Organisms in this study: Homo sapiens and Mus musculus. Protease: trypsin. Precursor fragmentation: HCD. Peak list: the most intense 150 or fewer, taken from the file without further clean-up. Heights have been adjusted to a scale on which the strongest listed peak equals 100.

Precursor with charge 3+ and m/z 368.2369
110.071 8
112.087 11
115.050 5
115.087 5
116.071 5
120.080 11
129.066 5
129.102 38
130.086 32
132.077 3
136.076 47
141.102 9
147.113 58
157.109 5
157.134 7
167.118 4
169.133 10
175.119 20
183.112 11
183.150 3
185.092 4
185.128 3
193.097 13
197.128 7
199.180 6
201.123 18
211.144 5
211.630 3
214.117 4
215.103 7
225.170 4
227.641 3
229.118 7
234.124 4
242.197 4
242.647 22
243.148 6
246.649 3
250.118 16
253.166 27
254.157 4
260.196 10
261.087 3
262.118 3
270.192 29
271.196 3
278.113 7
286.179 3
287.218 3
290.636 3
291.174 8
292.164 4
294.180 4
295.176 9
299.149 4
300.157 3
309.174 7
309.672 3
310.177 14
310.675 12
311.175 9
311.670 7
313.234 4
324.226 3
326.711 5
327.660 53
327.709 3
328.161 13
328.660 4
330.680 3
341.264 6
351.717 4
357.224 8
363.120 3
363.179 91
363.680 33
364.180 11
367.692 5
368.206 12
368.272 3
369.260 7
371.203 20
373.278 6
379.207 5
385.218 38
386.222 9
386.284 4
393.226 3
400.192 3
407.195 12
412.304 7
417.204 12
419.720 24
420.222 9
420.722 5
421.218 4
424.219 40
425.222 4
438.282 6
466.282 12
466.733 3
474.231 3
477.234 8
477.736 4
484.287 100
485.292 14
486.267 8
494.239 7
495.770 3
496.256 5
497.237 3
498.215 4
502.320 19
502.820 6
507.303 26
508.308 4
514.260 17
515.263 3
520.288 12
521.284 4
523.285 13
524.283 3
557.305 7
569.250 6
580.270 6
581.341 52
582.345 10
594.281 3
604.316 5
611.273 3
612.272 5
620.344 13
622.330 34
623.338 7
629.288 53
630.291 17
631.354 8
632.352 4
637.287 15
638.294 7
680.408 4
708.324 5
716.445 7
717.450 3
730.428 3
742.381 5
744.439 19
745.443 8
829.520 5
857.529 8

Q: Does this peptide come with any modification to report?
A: No, nothing to report.

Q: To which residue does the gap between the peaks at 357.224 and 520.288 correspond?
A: Between the peaks lies a gap of 163.064, matching tyrosine (Y), for which the residue mass is 163.063.

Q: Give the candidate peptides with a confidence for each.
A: VTRYPLIIK
Confidence: very strong, 99%
Close rivals: none

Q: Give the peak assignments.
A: 112.087 [immonium R-NH3], 129.102 [y1-H2O], 130.086 [y1-NH3], 136.076 [immonium Y], 147.113 [y1], 183.112 [b2-H2O], 201.123 [b2], 260.196 [y2], 309.174 [b5++], 357.224 [b3], 373.278 [y3], 502.320 [y8++], 502.820 [y8++ iso1], 520.288 [b4], 730.428 [b6]

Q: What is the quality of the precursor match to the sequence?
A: The error is -1.9 ppm relative to the theoretical m/z of 368.2376.

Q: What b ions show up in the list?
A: b2, b3, b4, b5 and b6.

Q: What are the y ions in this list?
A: y1, y2, y3 and y8.

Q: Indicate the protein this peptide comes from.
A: Intersectin-1 (ITSN1, Q15811, Homo sapiens), residues 1382 to 1390; it is shared, with other genes numbering 1.